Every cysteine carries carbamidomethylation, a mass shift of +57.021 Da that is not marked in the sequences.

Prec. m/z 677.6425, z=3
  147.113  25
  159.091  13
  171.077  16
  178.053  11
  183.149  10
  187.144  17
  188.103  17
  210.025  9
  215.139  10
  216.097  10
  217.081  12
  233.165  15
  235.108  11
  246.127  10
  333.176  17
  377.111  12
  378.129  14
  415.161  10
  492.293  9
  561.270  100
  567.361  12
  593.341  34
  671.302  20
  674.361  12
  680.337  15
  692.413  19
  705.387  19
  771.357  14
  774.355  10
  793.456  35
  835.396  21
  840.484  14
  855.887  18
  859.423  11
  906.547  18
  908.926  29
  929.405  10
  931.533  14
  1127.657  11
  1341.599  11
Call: TDCLSLPSFENAIPMGEK plus a sodium ion in place of a proton (+21.982 Da), site not determined
Match confidence: fairly high
Protein match: Complement factor H (CFH, P08603); Taxon: Homo sapiens; Neutral mass: 2029.906 Da
Fragment matches: 147.113 y1, 217.081 b2, 333.176 y3, 377.111 b3, 415.161 PMGE internal, 561.270 y5, 671.302 y12++, 674.361 y6, 771.357 y14++, 859.423 y8, 1341.599 y12

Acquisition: The sample was sourced from Homo sapiens. Conditions of this sample: material: depleted plasma; time: baseline; treatment: none (pre-treatment); clinical group: axial spondyloarthritis, responder. The proteins underwent trypsin digestion. MS/MS acquired on Q Exactive HF.